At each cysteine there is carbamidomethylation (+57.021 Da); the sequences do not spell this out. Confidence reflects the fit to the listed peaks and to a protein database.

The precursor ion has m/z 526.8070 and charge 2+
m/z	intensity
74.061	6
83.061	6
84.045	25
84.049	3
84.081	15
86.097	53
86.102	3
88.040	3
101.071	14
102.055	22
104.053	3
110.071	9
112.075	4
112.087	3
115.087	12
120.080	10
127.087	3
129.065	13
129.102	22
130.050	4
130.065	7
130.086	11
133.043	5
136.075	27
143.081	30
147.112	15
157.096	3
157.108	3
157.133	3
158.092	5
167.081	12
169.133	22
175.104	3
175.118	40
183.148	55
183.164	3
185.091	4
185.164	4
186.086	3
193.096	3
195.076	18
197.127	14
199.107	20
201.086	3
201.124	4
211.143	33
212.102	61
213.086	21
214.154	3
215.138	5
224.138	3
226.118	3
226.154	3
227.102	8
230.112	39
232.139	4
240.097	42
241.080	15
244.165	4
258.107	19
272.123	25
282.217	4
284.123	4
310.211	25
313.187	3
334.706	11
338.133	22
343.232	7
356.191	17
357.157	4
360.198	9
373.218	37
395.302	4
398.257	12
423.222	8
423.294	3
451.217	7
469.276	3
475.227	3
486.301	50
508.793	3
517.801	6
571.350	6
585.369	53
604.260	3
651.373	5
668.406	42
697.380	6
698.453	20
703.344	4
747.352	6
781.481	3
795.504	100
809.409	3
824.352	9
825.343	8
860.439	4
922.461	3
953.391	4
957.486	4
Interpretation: QEPLVLPTR
How sure: 99%
Calculated monoisotopic mass: 1051.6026 Da | Explained intensity: 55% | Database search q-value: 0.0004 | Species: Nitrospira moscoviensis | Precursor neutral mass: 1051.599 Da | Order not fixed by the main ion series: Q1-E2, P7-T8
Assigned peaks: immonium T 74.061, immonium E-H2O 84.045, immonium L/I 86.097, a1 101.071, immonium E 102.055, immonium R-NH3 112.087, y1-H2O 157.108, y1-NH3 158.092, y1 175.118, int. PL-CO 183.148, int. PT 199.107, int. PL 211.143, int. EP 227.102, a2 230.112, b2-H2O 240.097, b2-NH3 241.080, b2 258.107, int. PLV 310.211, b3-NH3 338.133, y3-NH3 356.191, y3 373.218, y7++ 398.257, int. PLVL 423.294, b4-NH3 451.217, y4-NH3 469.276, y4 486.301, precursor-H2O++ 517.801, y5 585.369, y6 698.453, y7 795.504

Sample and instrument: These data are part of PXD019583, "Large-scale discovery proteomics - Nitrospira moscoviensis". Taxon: Nitrospira moscoviensis. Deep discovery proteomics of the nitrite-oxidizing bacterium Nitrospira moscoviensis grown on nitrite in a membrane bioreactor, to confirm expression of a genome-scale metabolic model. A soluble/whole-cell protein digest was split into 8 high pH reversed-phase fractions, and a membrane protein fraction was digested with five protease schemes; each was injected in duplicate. Sample details: run type: fraction series; strain: M-1; genome: NZ_CP011801.1; material: cells; medium: NOB mineral salts medium with nitrite; setting: membrane bioreactor, steady state; extract: soluble protein fraction, high pH reversed-phase fractionated; fraction: high pH fraction 3. The peptides come from proteins digested with trypsin. Mass spectrometer: Q Exactive.